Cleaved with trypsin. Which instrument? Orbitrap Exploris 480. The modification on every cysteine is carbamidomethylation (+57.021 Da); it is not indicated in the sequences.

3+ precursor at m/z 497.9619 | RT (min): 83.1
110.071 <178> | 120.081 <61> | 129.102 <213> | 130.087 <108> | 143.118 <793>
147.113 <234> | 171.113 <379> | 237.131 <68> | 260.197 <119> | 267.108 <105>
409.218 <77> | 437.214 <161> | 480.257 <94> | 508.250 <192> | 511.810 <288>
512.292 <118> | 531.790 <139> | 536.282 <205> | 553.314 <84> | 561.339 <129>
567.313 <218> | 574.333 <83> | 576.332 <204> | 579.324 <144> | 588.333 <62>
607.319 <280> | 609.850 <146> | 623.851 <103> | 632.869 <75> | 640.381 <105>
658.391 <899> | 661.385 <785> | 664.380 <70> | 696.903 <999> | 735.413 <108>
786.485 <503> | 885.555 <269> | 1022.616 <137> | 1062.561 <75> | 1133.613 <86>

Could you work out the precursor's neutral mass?
Result 1490.864 Da; calc: (m/z − 1.00728) × 3.

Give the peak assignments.
y1 147.113 | y2 260.197 | y5 561.339 | y6 658.391 | y7 786.485 | y8 885.555 | y9 1022.616 | y9++ 511.810 | y10++ 576.332 | y11++ 632.869 | y12++ 661.385 | y13++ 696.903 | b2 171.113 | b6 607.319 | y1-H2O 129.102 | y1-NH3 130.087 | b13-H2O++ 664.380 | a2 143.118 | a6 579.324 | int. EH 267.108 | int. GIEH 437.214 | immonium H 110.071 | immonium F 120.081

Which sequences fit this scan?
VAGIEHVKPPGFIK (99%)

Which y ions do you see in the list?
y1, y2, y5, y6, y7, y8, y9, y10, y11, y12 and y13.

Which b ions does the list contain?
b2 and b6.

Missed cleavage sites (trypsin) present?
No missed sites.

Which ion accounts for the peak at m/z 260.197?
The ion at m/z 260.197 is y2, corresponding to the last 2 residues (IK), charge 1+.